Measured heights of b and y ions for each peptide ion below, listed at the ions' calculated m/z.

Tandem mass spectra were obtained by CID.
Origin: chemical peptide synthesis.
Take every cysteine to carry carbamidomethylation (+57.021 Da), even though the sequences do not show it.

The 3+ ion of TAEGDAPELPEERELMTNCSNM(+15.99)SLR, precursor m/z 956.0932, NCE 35
474.183 (2)[b5] 545.220 (3)[b6] 723.345 (1)[y6] 814.371 (1)[y13++] 819.386 (3)[b15++]
878.892 (2)[y14++] 883.376 (3)[y7] 884.400 (5)[b9] 935.430 (100)[b17++] 991.940 (26)[y16++]
997.419 (1)[y8] 1048.482 (6)[y17++] 1072.467 (1)[b19++] 1098.467 (3)[y9] 1113.003 (3)[y18++]
1161.530 (68)[y19++] 1197.048 (17)[y20++] 1229.507 (2)[y10] 1246.522 (1)[b22++] 1254.562 (5)[y21++]
1283.073 (14)[y22++] 1347.594 (7)[y23++]

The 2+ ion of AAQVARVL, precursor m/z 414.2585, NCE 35
132.102 (7)[y1] 143.081 (7)[b2] 231.170 (13)[y2] 271.140 (31)[b3] 299.177 (12)[b6++]
343.221 (100)[y6++] 348.711 (27)[b7++] 370.208 (38)[b4] 378.740 (7)[y7++] 387.271 (18)[y3]
441.246 (12)[b5] 458.309 (70)[y4] 557.377 (71)[y5] 597.347 (22)[b6] 685.436 (11)[y6]
696.415 (30)[b7]

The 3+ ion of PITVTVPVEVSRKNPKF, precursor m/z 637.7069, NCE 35
211.144 (3)[b2] 294.181 (2)[y2] 312.192 (2)[b3] 391.234 (2)[y3] 411.260 (1)[b4]
488.290 (2)[y8++] 505.277 (1)[y4] 512.308 (1)[b5] 602.346 (2)[y10++] 611.376 (3)[b6]
650.872 (8)[y11++] 700.406 (8)[y12++] 750.930 (25)[y13++] 760.943 (1)[b14++] 789.473 (2)[y6]
800.464 (15)[y14++] 809.470 (1)[b15++] 850.988 (100)[y15++] 873.517 (3)[b16++] 907.530 (6)[y16++]

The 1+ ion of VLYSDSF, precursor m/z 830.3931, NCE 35
253.118 (4)[y2] 368.145 (4)[y3] 376.223 (16)[b3] 455.177 (13)[y4] 463.255 (18)[b4]
578.282 (68)[b5] 618.241 (100)[y5] 665.314 (84)[b6] 731.325 (5)[y6]

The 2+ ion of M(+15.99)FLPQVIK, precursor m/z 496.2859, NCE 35
147.113 (4)[y1] 244.166 (2)[y4++] 260.197 (9)[y2] 292.692 (2)[y5++] 295.111 (37)[b2]
349.234 (4)[y6++] 359.265 (5)[y3] 408.195 (47)[b3] 422.768 (14)[y7++] 487.324 (59)[y4]
505.248 (2)[b4] 584.377 (100)[y5] 633.307 (3)[b5] 697.461 (32)[y6] 732.375 (10)[b6]
844.529 (13)[y7] 845.459 (18)[b7]